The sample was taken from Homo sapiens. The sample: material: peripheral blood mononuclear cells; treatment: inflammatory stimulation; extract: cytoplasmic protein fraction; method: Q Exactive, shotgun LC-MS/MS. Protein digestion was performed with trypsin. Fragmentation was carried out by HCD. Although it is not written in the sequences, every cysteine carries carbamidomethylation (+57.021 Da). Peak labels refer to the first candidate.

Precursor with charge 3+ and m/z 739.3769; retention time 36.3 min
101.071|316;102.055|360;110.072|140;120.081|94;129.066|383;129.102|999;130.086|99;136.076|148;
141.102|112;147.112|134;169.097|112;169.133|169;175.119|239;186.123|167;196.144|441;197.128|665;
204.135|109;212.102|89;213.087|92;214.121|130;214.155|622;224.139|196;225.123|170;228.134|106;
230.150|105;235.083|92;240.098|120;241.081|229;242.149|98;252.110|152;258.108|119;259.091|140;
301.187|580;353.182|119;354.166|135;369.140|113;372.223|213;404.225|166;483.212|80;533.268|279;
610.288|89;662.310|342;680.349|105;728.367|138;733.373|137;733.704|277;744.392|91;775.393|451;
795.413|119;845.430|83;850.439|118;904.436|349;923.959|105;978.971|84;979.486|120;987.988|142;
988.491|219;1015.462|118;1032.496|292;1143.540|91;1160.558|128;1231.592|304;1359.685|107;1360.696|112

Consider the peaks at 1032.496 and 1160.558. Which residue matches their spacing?
Delta = 128.062; match: glutamine (Q) (residue mass 128.059).

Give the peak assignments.
y1 +R 175.119
y3 +QT 404.225
y4 +E 533.268
y5 +E 662.310
y6 +L 775.393
y7 +E 904.436
y8 +Q 1032.496
y9 +Q 1160.558
y10 +A 1231.592
y11 +K 1359.685
y11^2 680.349
y12^2 +K 744.392
y16^2 987.988
b2 +QI 242.149
y8-NH3 1015.462
y14-NH3^2 850.439
b2-H2O 224.139
b2-NH3 225.123
b3-H2O 353.182
b3-NH3 354.166
b4-NH3 483.212
b5-H2O 610.288
a1 101.071
a2 214.155
parent-H2O^3 733.373
parent-NH3^3 733.704
internal TK 230.150
internal EQ-H2O 240.098
internal EE-H2O 241.081
internal EQ 258.108
internal EE 259.091
imm(E) 102.055
y16^2 iso1 988.491
y11 iso1 1360.696

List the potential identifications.
1) QIEEQTKKAQQELEEQTR (0.99)

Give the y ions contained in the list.
y1, y3, y4, y5, y6, y7, y8, y9, y10, y11, y12 and y16.

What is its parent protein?
Moesin (MSN, P26038), residues 353 to 370.